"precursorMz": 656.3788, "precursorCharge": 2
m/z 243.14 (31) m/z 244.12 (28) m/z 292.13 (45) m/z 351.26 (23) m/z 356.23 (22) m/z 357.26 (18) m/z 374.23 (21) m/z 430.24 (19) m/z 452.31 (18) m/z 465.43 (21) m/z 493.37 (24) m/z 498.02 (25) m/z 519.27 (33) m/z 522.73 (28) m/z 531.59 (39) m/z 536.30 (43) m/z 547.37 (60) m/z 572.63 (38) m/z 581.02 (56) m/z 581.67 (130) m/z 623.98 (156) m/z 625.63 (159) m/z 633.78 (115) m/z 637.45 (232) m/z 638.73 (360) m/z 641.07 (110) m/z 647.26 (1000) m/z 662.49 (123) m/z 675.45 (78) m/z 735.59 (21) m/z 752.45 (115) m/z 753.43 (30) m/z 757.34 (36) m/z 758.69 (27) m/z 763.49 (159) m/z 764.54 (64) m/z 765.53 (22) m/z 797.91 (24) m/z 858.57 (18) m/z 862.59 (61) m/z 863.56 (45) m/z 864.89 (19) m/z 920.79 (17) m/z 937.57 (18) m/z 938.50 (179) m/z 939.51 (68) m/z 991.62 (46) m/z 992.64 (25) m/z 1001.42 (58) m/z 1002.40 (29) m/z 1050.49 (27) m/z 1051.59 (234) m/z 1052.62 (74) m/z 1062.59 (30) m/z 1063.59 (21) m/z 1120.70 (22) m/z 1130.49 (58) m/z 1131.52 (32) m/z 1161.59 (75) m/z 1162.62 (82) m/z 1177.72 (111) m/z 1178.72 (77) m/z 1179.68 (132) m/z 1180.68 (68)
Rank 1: K(+4)QLWDTANTVK(+4) (high)
Chemical formula: C58H86[2H]8N16O18
Monoisotopic mass: 1310.7434 Da
Precursor mass error: -0.3 ppm
Intensity explained: 49%
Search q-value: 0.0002
Interpreted peaks: 243.14 (b2-18); 351.26 (y3); 356.23 (b3-18); 374.23 (b3); 465.43 (y4); 519.27 (y5-17); 536.30 (y5); 637.45 (y6); 647.26 (precursor-18(2+)); 675.45 (b5); 752.45 (y7); 753.43 (y7 M+1); 938.50 (y8); 939.51 (y8 M+1); 1051.59 (y9); 1052.62 (y9 M+1); 1062.59 (b9); 1063.59 (b9 M+1); 1162.62 (y10-17); 1179.68 (y10); 1180.68 (y10 M+1)

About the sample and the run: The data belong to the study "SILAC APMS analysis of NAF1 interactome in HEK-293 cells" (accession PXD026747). Taxonomy: Homo sapiens. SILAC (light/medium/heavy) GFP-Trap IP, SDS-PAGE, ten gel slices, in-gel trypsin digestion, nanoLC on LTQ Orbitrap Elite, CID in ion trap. Sample conditions: strain: Flp-In T-REx 293; material: cells; time: 3 h induction. Proteolysis was carried out with trypsin. Recorded on LTQ Orbitrap Elite. Fragment tolerance: 0.5 m/z.